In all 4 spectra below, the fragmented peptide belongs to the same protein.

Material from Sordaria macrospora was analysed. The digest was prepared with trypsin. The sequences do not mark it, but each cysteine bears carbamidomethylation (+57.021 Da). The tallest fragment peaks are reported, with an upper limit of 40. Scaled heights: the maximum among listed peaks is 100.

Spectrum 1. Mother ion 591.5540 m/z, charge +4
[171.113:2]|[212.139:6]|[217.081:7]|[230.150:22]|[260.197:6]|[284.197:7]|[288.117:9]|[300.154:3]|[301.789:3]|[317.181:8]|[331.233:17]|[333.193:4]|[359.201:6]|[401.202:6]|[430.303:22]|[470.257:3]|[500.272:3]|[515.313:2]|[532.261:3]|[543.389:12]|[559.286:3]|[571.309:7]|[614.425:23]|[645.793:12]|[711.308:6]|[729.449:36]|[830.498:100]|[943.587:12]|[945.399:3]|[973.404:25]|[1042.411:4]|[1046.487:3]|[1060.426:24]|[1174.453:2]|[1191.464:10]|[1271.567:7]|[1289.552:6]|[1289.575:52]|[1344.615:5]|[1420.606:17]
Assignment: TKSPSTHGSYQDMITDAIVALK, 99%
Annotated peaks: 260.197 = y2; 331.233 = y3; 430.303 = y4; 543.389 = y5; 614.425 = y6; 729.449 = y7; 830.498 = y8; 943.587 = y9; 230.150 = b2; 317.181 = b3; 1046.487 = b10; 1289.575 = b12; 1420.606 = b13; 212.139 = b2-H2O; 300.154 = b3-NH3; 1271.567 = b12-H2O; 171.113 = VA internal; 217.081 = TD internal; 284.197 = AIV internal; 288.117 = TDA internal; 401.202 = ITDA internal

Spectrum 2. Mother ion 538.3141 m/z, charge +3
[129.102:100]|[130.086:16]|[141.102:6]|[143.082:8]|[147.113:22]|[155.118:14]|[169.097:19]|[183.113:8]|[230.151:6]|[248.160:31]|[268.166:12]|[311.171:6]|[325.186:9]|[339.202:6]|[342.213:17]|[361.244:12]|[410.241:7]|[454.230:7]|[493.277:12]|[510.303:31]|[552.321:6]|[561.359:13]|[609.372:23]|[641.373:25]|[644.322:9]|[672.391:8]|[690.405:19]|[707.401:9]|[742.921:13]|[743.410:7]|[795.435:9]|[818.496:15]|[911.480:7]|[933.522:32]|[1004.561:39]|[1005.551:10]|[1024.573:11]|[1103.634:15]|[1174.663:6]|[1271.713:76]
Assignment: KAAAPAVADKETVLTK, 99%
Annotated peaks: 147.113 = y1; 248.160 = y2; 361.244 = y3; 561.359 = y5; 690.405 = y6; 818.496 = y7; 933.522 = y8; 1004.561 = y9; 1103.634 = y10; 552.321 = y10^2; 1174.663 = y11; 1271.713 = y12; 707.401 = y14^2; 742.921 = y15^2; 342.213 = b4; 510.303 = b6; 609.372 = b7; 795.435 = b9; 129.102 = y1-H2O; 130.086 = y1-NH3; 230.151 = y2-H2O; 672.391 = y6-H2O; 183.113 = b2-NH3; 325.186 = b4-NH3; 493.277 = b6-NH3; 141.102 = AP-CO internal; 143.082 = AA internal; 169.097 = AP internal; 268.166 = PAV internal; 311.171 = AAAP internal; 339.202 = APAV internal; 454.230 = PAVAD internal

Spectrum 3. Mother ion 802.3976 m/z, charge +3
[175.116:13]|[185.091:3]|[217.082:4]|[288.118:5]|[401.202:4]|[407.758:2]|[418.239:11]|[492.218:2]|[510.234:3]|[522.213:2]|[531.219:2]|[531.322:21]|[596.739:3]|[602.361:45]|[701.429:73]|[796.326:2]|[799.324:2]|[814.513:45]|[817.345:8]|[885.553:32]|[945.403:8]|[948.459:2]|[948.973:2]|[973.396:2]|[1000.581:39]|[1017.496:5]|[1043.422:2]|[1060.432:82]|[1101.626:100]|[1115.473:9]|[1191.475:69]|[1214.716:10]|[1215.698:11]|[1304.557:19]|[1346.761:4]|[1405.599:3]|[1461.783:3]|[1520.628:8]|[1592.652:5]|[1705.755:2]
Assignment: SPSTHGSYQDMITDAIVALKDR, 99%
Annotated peaks: 175.116 = y1; 418.239 = y3; 531.322 = y4; 602.361 = y5; 701.429 = y6; 814.513 = y7; 407.758 = y7^2; 885.553 = y8; 1000.581 = y9; 1101.626 = y10; 1214.716 = y11; 185.091 = b2; 510.234 = b5; 817.345 = b8; 945.403 = b9; 1060.432 = b10; 1191.475 = b11; 1304.557 = b12; 1405.599 = b13; 1520.628 = b14; 796.326 = b15^2; 492.218 = b5-H2O; 799.324 = b8-H2O; 522.213 = b10-NH3^2; 217.082 = TD internal; 288.118 = TDA internal; 401.202 = ITDA internal

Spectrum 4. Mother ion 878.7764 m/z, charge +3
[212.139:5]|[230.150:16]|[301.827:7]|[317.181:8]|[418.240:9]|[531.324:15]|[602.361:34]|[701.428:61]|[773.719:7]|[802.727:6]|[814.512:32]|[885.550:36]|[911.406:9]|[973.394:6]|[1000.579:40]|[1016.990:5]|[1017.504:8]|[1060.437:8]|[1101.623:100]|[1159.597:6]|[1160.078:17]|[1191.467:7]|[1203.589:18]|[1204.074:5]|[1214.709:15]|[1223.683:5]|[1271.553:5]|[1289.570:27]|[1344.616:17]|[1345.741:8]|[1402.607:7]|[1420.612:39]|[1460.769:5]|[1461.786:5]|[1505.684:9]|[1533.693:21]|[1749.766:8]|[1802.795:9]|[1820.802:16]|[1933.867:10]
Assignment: TKSPSTHGSYQDMITDAIVALKDR, 99%
Annotated peaks: 418.240 = y3; 531.324 = y4; 602.361 = y5; 701.428 = y6; 814.512 = y7; 885.550 = y8; 1000.579 = y9; 1101.623 = y10; 1214.709 = y11; 1345.741 = y12; 1460.769 = y13; 230.150 = b2; 317.181 = b3; 1289.570 = b12; 1420.612 = b13; 1533.693 = b14; 1749.766 = b16; 1820.802 = b17; 1016.990 = b19^2; 212.139 = b2-H2O; 1271.553 = b12-H2O; 1402.607 = b13-H2O; 1802.795 = b17-H2O

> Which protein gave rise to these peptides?
Histone H1 (SMACR_05926, A0A8S8ZTV5).

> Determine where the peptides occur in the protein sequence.
TKSPSTHGSYQDMITDAIVALK (32-53), TKSPSTHGSYQDMITDAIVALKDR (32-55), SPSTHGSYQDMITDAIVALKDR (34-55), KAAAPAVADKETVLTK (185-200).

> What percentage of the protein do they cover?
40 of 241 amino acid residues (17%).